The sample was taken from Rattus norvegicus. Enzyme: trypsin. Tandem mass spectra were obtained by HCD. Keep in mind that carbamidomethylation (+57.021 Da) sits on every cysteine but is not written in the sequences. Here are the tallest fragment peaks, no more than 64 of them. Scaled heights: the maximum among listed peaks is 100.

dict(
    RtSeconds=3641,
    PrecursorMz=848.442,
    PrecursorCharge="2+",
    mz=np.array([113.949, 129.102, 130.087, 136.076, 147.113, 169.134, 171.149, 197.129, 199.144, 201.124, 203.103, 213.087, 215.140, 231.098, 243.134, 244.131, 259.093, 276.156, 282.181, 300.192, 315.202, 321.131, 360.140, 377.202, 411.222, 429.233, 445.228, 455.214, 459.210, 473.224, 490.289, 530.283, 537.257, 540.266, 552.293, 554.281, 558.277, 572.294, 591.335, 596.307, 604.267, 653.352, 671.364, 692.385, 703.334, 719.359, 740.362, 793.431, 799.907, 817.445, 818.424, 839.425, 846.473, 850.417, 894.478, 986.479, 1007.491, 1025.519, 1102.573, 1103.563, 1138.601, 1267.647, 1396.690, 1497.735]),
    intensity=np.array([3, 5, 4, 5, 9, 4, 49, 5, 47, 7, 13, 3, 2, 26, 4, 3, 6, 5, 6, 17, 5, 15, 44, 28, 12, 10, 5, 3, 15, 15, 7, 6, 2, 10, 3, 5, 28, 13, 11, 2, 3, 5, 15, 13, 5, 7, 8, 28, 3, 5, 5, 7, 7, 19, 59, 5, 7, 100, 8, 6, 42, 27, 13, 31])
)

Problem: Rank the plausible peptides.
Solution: VVTEEIMTTTTITEK
Confidence: 99%

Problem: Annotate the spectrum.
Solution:
* 129.102 = y1-H2O+
* 130.087 = y1-NH3+
* 147.113 = y1+
* 171.149 = a2+
* 197.129 = int. TI-H2O
* 199.144 = b2+
* 201.124 = int. VT
* 203.103 = int. TT
* 213.087 = int. TE-H2O
* 215.140 = int. TI
* 231.098 = int. TE
* 243.134 = int. EI
* 259.093 = int. EE
* 276.156 = y2+
* 282.181 = b3-H2O+
* 300.192 = b3+
* 360.140 = int. TEE
* 377.202 = y3+
* 411.222 = b4-H2O+
* 429.233 = b4+
* 445.228 = int. TITE
* 459.210 = int. VTEE
* 473.224 = int. TEEI
* 490.289 = y4+
* 530.283 = a5+
* 540.266 = b5-H2O+
* 558.277 = b5+
* 591.335 = y5+
* 653.352 = b6-H2O+
* 671.364 = b6+
* 692.385 = y6+
* 740.362 = y13-H2O++
* 793.431 = y7+
* 894.478 = y8+
* 986.479 = b9-H2O+
* 1025.519 = y9+
* 1138.601 = y10+
* 1267.647 = y11+
* 1396.690 = y12+
* 1497.735 = y13+

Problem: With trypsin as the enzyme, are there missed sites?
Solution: There are none.

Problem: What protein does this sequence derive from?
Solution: Ankyrin-3 (Ank3, O70511), residues 825 to 839; number of other genes with the same peptide: 1.

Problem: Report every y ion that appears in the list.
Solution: y1, y2, y3, y4, y5, y6, y7, y8, y9, y10, y11, y12 and y13.

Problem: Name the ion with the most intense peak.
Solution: The peak at m/z 1025.519 is y9+: the last 9 residues (MTTTTITEK), charge 1+.